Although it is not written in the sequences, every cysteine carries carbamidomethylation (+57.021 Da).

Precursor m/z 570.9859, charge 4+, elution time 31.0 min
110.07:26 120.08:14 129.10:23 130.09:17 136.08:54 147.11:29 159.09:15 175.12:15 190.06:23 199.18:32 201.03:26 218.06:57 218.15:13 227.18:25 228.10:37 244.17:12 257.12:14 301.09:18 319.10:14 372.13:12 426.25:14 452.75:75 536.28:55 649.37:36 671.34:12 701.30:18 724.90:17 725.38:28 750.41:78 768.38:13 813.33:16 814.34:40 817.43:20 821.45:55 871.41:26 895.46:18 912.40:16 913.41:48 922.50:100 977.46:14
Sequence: (ac)-TGHHCWGYGQDDGPSNWHK
Probability correct: 60%
Ions assigned: 147.11: y(1); 671.34: y(5); 768.38: y(6); 129.10: y(1)-18; 130.09: y(1)-17; 110.07: imm(H); 136.08: imm(Y); 159.09: imm(W)

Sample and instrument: Species in the dataset: Homo sapiens and Mus musculus. Sample details: strain: C57BL/6; material: cerebellum; genotype: wild type; extract: whole tissue lysate (8 M urea); method: Orbitrap Exploris 480. The proteins underwent trypsin digestion. The spectra were recorded with HCD fragmentation.